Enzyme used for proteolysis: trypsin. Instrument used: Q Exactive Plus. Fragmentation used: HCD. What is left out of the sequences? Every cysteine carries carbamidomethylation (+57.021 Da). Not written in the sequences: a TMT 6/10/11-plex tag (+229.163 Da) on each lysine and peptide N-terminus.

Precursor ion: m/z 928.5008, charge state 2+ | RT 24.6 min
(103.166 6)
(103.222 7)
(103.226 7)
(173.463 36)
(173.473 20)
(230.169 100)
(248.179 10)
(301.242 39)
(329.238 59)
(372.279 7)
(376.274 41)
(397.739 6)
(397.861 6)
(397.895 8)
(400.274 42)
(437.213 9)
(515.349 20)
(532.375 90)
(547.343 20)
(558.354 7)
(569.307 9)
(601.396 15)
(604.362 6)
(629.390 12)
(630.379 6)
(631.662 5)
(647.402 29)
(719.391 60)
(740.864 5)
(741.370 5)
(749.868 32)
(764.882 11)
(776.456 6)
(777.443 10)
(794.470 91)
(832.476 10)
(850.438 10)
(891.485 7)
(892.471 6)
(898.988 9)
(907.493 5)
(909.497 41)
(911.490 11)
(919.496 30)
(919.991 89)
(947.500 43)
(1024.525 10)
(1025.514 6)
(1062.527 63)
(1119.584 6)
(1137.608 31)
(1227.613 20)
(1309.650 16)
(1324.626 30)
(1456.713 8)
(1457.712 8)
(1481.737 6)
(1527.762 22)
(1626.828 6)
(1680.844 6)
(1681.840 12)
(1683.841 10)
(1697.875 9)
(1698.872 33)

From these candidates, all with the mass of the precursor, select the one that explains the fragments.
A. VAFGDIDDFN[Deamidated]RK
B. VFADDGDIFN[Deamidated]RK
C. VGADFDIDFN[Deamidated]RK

Option A: VAFGDIDDFN[Deamidated]RK.

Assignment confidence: high
Assignments:
- 376.274: y1 +K
- 532.375: y2 +R
- 647.402: y3 +N[Deamidated]
- 794.470: y4 +F
- 909.497: y5 +D
- 1024.525: y6 +D
- 1137.608: y7 +I
- 569.307: y7²⁺
- 1309.650: y9 +GD
- 1456.713: y10 +F
- 1527.762: y11 +A
- 329.238: b1 +V
- 400.274: b2 +A
- 547.343: b3 +F
- 604.362: b4 +G
- 719.391: b5 +D
- 832.476: b6 +I
- 947.500: b7 +D
- 1062.527: b8 +D
- 1324.626: b10 +FN[Deamidated]
- 740.864: b11²⁺ +R
- 515.349: y2-NH3
- 629.390: y3-H2O
- 630.379: y3-NH3
- 776.456: y4-H2O
- 777.443: y4-NH3
- 891.485: y5-H2O
- 892.471: y5-NH3
- 301.242: a1
- 372.279: a2
- 919.496: parent-H2O²⁺
- 919.991: parent-NH3²⁺
- 230.169: tag ion
- 741.370: b11²⁺ isotope
- 1457.712: y10 isotope